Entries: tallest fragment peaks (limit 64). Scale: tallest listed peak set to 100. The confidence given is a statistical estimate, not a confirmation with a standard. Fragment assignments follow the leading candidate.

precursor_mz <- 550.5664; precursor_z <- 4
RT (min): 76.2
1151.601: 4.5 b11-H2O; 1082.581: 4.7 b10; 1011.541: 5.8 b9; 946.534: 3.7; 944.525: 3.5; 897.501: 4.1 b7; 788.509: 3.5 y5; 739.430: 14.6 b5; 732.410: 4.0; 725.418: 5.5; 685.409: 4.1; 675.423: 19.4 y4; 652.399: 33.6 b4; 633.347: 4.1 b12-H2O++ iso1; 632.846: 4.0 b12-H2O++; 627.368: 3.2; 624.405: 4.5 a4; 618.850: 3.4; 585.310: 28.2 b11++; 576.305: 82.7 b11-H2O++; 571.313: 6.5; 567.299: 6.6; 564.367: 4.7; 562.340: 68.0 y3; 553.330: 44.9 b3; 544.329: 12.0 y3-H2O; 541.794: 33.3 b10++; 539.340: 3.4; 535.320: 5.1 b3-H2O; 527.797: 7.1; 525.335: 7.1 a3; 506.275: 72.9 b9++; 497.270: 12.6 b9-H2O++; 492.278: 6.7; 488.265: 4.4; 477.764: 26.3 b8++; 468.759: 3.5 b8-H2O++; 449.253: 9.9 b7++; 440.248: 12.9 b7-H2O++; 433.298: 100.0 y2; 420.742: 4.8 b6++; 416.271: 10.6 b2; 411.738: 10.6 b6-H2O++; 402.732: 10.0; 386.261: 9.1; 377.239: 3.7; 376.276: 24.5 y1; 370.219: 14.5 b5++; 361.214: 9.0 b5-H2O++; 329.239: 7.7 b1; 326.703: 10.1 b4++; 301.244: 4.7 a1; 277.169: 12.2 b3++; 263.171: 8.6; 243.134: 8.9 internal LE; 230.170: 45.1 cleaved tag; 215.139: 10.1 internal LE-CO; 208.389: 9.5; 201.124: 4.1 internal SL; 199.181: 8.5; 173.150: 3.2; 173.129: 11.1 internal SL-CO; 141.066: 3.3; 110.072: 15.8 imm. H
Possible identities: {"[+229.1629]-VSHVSTGGGASLELLEGK[+229.1629]": 0.99}
Mods: a TMT 6/10/11-plex tag on the N-terminus and a TMT 6/10/11-plex tag on K18; Chemical formula: C90[13C]8H165N23[15N]2O31; Calculated monoisotopic mass: 2198.2312 Da; Precursor error: +2.4 ppm; Explained intensity: 87%; Cleavages seen: 16 of 17; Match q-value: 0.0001

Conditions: The sample is from Homo sapiens. Cleaved with trypsin. Fragmentation was carried out by HCD, with Q Exactive HF as the instrument.